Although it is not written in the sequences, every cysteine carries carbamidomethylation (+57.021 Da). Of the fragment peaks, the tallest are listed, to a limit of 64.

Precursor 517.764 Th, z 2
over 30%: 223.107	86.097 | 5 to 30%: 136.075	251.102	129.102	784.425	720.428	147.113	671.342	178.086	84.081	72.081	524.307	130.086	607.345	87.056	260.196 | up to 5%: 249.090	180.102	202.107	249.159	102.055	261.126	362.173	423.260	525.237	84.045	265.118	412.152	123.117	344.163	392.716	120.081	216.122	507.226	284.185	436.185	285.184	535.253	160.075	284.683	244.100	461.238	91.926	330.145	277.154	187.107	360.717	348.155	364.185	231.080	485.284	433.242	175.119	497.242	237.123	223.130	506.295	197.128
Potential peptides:
1) SYIM(+15.99)TYLK (99%)
Mods: oxidation on M4
Formula: C48H75N9O14S
Calculated monoisotopic mass: 1033.5154 Da
Explained intensity: 81%
Species: Acetivibrio thermocellus
Neutral mass: 1033.513 Da
Residues the ladder does not order: S1-Y2
Ion assignments: 84.08 -> immonium K-NH3, 86.10 -> immonium L/I, 129.10 -> y(1)-H2O, 130.09 -> y(1)-NH3, 136.08 -> immonium Y, 147.11 -> y(1), 223.11 -> a(2), 231.08 -> int. M(+15.99)T-H2O, 237.12 -> int. TY-CO, 249.09 -> int. M(+15.99)T, 249.16 -> int. YI-CO, 251.10 -> b(2), 260.20 -> y(2), 261.13 -> int. IM(+15.99), 265.12 -> int. TY, 277.15 -> int. YI, 344.16 -> int. IM(+15.99)T-H2O, 360.72 -> y(6)-CH4SO²⁺, 362.17 -> int. IM(+15.99)T, 364.19 -> b(3), 392.72 -> y(6)²⁺, 412.15 -> int. M(+15.99)TY, 423.26 -> y(3), 506.30 -> y(4)-H2O, 524.31 -> y(4), 525.24 -> int. YIM(+15.99)T, 607.35 -> y(5)-CH4SO, 671.34 -> y(5), 720.43 -> y(6)-CH4SO, 784.43 -> y(6)

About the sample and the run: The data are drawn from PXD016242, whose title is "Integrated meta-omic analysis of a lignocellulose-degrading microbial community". Experimental condition: organism: SEM1b microbial consortium (Ruminiclostridium thermocellum, Coprothermobacter proteolyticus, Methanothermobacter thermautotrophicus and others); material: cells from culture; medium: spruce cellulose medium; time: 18 h. The digest was prepared with trypsin. For these measurements the instrument was Q Exactive and fragmentation was done by HCD.